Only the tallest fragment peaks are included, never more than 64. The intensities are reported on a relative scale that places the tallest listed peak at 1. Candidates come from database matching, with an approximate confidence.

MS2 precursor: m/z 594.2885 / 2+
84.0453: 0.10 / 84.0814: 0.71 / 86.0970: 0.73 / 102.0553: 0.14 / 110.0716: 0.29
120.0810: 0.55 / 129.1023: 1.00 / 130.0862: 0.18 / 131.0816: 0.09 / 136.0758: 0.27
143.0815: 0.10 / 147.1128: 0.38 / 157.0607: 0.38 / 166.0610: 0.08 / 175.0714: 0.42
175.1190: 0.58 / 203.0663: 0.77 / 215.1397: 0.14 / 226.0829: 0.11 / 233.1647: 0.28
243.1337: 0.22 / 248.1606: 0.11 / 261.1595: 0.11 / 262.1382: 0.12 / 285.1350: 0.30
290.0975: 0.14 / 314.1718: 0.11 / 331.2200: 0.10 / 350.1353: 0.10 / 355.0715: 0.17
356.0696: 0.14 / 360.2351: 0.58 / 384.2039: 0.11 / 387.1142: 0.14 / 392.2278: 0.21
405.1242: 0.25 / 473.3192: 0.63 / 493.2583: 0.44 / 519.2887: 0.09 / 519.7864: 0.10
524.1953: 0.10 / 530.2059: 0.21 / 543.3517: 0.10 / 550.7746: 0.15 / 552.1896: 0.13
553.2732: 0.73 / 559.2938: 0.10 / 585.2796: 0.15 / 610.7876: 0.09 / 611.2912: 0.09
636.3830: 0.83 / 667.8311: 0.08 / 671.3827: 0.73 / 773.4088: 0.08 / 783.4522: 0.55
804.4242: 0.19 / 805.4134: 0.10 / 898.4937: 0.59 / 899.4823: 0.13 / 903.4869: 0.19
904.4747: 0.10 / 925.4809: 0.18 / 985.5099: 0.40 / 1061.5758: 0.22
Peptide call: SDSDFYIGKR - 0.99
PTMs: none
Formula: C52H78N14O18
Explained intensity: 50%
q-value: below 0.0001
Protein: Large ribosomal subunit protein eL33 (A0A7M7QF19)
Residues: 69-78
Precursor neutral mass: 1186.562 Da
Residues whose order the peaks leave open: G8-K9
Peak annotations:
175.1190 y1
360.2351 y3
473.3192 y4
636.3830 y5
783.4522 y6
392.2278 y6++
985.5099 y8
493.2583 y8++
550.7746 y9++
203.0663 b2
290.0975 b3
405.1242 b4
552.1896 b5
387.1142 b4-H2O
175.0714 a2
524.1953 a5
585.2796 precursor-H2O++
350.1353 int(SDF)
84.0814 imm. K-NH3
86.0970 imm. L/I
120.0810 imm. F
136.0758 imm. Y

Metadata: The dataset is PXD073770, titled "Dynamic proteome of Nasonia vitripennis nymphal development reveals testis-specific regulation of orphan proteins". Sample source (organism): Nasonia vitripennis. The proteins had been digested by trypsin. The experiment used Q Exactive HF as its mass spectrometer.